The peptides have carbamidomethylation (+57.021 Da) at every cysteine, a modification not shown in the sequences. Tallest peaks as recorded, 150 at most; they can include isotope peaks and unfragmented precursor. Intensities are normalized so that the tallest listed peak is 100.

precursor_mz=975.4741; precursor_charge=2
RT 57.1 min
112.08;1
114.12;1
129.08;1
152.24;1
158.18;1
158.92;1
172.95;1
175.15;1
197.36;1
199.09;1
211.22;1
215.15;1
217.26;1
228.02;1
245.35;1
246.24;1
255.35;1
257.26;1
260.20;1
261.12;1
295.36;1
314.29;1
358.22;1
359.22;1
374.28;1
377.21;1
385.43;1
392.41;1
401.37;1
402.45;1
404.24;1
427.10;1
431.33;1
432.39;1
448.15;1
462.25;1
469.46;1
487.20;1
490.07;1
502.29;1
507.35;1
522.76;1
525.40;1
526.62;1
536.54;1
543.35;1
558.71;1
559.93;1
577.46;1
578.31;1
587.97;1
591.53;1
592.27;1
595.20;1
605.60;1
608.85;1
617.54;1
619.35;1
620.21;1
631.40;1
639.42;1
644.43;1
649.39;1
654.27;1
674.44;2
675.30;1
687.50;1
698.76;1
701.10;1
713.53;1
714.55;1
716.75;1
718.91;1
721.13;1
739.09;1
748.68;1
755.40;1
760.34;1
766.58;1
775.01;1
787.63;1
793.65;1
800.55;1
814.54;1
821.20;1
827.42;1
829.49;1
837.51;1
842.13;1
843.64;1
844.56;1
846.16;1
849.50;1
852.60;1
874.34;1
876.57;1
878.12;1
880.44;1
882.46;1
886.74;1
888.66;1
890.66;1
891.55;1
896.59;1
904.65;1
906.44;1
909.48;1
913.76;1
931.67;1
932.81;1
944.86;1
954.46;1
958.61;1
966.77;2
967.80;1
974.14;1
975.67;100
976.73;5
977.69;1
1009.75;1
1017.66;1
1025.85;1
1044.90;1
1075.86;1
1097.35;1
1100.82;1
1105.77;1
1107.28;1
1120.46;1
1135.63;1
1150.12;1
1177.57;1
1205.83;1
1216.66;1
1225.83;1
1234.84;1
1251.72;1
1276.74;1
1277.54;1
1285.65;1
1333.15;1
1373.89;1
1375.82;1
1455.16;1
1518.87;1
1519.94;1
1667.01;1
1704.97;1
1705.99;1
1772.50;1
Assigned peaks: 175.15 is y1; 246.24 is y2; 432.39 is y4; 1276.74 is y12; 1373.89 is y13; 577.46 is b5; 904.65 is b8; 1017.66 is b9; 1518.87 is b14; 158.18 is y1-NH3; 543.35 is y5-H2O; 211.22 is b2-NH3; 431.33 is b4-NH3; 257.26 is a3; 966.77 is p-H2O++; 578.31 is b5 isotope; 1519.94 is b14 isotope
Likeliest peptide: RAGYEPVMLGSDLEGEAR
Confidence: secure, 99%
Modifications: none
Precursor mass error: +1.2 ppm
Share of listed intensity explained: 8%

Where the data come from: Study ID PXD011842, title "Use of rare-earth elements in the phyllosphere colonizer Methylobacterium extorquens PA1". The origin of the sample is Methylorubrum extorquens PA1. The protease here was trypsin. Tandem mass spectra were obtained on Orbitrap Fusion by means of HCD fragmentation. Fragment m/z values are accurate only to about 0.5.